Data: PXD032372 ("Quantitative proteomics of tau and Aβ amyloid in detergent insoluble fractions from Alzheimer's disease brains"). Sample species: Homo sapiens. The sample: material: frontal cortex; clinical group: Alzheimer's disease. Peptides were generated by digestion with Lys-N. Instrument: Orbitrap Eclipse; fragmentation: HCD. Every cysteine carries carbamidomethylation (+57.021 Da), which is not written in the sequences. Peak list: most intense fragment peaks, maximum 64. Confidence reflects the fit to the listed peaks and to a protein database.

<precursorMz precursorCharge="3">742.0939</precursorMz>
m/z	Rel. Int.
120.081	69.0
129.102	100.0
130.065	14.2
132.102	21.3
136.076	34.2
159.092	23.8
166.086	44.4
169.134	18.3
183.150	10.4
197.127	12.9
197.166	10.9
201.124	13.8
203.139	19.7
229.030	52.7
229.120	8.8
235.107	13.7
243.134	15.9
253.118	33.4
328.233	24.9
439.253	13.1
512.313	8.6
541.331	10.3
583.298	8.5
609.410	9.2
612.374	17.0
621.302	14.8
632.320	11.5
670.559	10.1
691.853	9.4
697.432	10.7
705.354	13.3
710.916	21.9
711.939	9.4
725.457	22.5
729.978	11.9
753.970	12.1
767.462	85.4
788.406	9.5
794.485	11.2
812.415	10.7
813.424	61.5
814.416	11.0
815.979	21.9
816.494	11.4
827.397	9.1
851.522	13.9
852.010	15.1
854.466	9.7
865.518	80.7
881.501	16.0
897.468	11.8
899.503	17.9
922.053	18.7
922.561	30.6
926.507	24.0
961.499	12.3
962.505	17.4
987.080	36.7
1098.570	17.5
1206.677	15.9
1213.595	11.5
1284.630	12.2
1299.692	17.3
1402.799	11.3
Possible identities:
- KAKPALEDLRQGLLPVLESF (90%)
PTMs: none
Formula: C102H170N26O29
Monoisotopic mass: 2223.2627 Da
Precursor error: -1.3 ppm
Intensity explained: 34%
Source protein: Apolipoprotein A-I (APOA1, P02647)
Protein positions: 230-249
Taxon: Homo sapiens
Observed mass: 2223.260 Da
Order taken from the database: K1-K3, P4-L6, E7-L13
Peak identities:
y1: 166.086
y2: 253.118
b3: 328.233
b6: 609.410
b13++: 710.916
b14++: 767.462
b15++: 815.979
b16++: 865.518
b17++: 922.053
y2-H2O: 235.107
int(PVLE): 439.253
immonium F: 120.081
b17++ M+1: 922.561
Apparently also in the isolation window: KLAVEALSSLDGDLAGRYYAL [z=3] - y1 132.102, y2 203.139, b5 541.331, b6 612.374, b7 725.457, y7 813.424, y8 926.507